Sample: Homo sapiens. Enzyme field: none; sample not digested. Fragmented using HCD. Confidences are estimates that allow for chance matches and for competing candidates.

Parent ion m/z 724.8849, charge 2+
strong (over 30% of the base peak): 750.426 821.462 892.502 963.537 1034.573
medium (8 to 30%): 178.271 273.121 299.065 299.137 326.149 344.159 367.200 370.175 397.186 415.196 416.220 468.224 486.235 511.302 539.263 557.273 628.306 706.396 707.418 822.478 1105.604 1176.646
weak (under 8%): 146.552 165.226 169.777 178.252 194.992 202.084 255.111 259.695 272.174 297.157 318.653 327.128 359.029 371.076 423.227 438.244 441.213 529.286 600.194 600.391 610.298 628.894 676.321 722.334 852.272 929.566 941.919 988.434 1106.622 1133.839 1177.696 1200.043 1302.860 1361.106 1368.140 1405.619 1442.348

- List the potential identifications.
  SGGAAAAAAAPAAPAAPR
P(correct): 99%
Could also be: none found

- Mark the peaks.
  y8	750.426
y11	963.537
y10	892.502
y12	1034.573
y9	821.462
y13	1105.604
b7	486.235
b7-18	468.224
b5	344.159
b6	415.196
b8	557.273
b9	628.306
b5-18	326.149
b8-18	539.263
b6-18	397.186
y5	511.302
y14	1176.646
b4	273.121
y2	272.174
b9-18	610.298
y10-17(2+)	438.244
b4-18	255.111
b3	202.084

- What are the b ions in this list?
  b3, b4, b5, b6, b7, b8 and b9.

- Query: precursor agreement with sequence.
  Against the calculated m/z of 724.8839, the error is +1.4 ppm.

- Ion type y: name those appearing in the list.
  y2, y5, y8, y9, y10, y11, y12, y13 and y14.